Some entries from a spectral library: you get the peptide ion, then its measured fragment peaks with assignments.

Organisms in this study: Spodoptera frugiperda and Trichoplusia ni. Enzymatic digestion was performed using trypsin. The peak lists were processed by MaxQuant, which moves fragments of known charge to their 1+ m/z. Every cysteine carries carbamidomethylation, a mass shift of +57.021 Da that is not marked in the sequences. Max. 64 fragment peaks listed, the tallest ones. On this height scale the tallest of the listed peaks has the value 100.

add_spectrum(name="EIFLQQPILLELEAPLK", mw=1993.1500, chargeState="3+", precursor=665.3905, productMz=[120.081, 129.066, 130.086, 147.113, 183.149, 197.129, 199.181, 211.144, 215.139, 225.124, 227.175, 233.165, 240.097, 242.151, 243.134, 257.124, 260.198, 261.162, 324.230, 338.204, 356.218, 357.250, 370.208, 372.191, 389.218, 390.203, 428.287, 450.238, 451.291, 457.282, 485.276, 503.289, 509.187, 517.276, 522.330, 539.320, 556.302, 557.331, 566.355, 613.333, 624.212, 631.350, 670.413, 727.415, 737.298, 741.393, 742.377, 759.406, 781.447, 799.457, 808.329, 808.481, 856.454, 874.472, 879.371, 879.524, 912.541, 969.523, 970.551, 1025.624, 1082.633, 1138.686, 1235.764, 1345.811], int=[22.1, 4.3, 2.8, 12.1, 39.4, 11.8, 6.2, 15.7, 41.1, 8.6, 5.9, 8.2, 7.2, 8.4, 29.8, 17.0, 4.5, 8.2, 9.0, 13.3, 5.8, 73.7, 9.2, 23.7, 10.2, 28.3, 44.3, 5.8, 9.2, 5.9, 14.9, 10.4, 5.1, 15.1, 5.1, 6.1, 2.9, 29.2, 8.0, 15.4, 8.2, 14.0, 50.0, 4.9, 7.5, 11.8, 9.2, 60.3, 13.7, 78.6, 18.3, 2.8, 7.5, 4.9, 25.0, 2.9, 78.7, 9.7, 2.8, 100.0, 9.2, 4.1, 38.6, 5.0], ann=["imm. F", "", "y1-NH3", "y1", "internal PI-CO", "", "internal IL-CO", "internal PI", "a2", "b2-H2O", "internal IL", "internal IF-CO", "", "internal LQ", "b2", "internal QQ", "y2", "internal IF", "internal PIL", "", "internal LLE", "y3", "internal LQQ", "b3-H2O", "internal FLQ", "b3", "y4", "", "", "", "b4-H2O", "b4", "", "internal FLQQ", "", "y5-H2O", "", "y5", "internal PILLE", "b5-H2O", "", "b5", "y6", "", "", "b6-H2O", "b6-NH3", "b6", "y7-H2O", "y7", "", "", "b7", "", "", "", "y8", "", "", "y9", "b9", "", "y11", "y12-H2O"])
Conf.: near certain, 99%